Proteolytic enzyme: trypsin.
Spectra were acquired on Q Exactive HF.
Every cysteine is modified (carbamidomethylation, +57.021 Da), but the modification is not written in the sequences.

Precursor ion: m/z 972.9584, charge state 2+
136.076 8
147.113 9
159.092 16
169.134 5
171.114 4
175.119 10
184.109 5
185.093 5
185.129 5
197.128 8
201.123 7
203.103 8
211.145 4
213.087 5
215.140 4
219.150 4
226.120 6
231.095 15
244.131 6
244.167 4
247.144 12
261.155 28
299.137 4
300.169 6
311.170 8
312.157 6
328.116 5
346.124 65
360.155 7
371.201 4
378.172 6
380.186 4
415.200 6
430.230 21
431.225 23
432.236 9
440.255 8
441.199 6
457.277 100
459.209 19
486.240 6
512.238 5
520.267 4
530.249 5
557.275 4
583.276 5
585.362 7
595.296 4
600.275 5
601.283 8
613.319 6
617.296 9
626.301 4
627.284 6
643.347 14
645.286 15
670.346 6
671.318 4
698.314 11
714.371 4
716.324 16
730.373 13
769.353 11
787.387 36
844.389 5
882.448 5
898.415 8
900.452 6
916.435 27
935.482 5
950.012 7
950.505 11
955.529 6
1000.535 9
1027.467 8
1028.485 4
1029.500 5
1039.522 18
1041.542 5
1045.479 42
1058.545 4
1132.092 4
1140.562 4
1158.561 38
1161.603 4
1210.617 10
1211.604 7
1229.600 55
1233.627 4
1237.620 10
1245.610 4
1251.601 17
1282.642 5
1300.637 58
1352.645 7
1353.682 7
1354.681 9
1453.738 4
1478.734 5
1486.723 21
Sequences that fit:
#1 TEDLWAALEEGSGEPVNK - 99%
Modified residues: none
Elemental formula: C84H129N21O32
Monoisotopic mass: 1943.9113 Da
Matched intensity: 62%
Neutral mass: 1943.902 Da
Peaks accounted for: 147.11: y1, 261.16: y2, 457.28: y4, 643.35: y6, 730.37: y7, 787.39: y8, 916.44: y9, 1045.48: y10, 1158.56: y11, 1229.60: y12, 1300.64: y13, 1486.72: y14, 231.10: b2, 346.12: b3, 459.21: b4, 645.29: b5, 716.32: b6, 900.45: b8, 244.13: y2-NH3, 440.26: y4-NH3, 1027.47: y10-H2O, 1140.56: y11-H2O, 213.09: b2-H2O, 328.12: b3-H2O, 441.20: b4-H2O, 698.31: b6-H2O, 769.35: b7-H2O, 203.10: a2, 617.30: a5, 169.13: internal PV-CO, 185.13: internal AL, 197.13: internal PV, 300.17: internal LW, 311.17: internal PVN, 415.20: internal DLW, 159.09: immonium W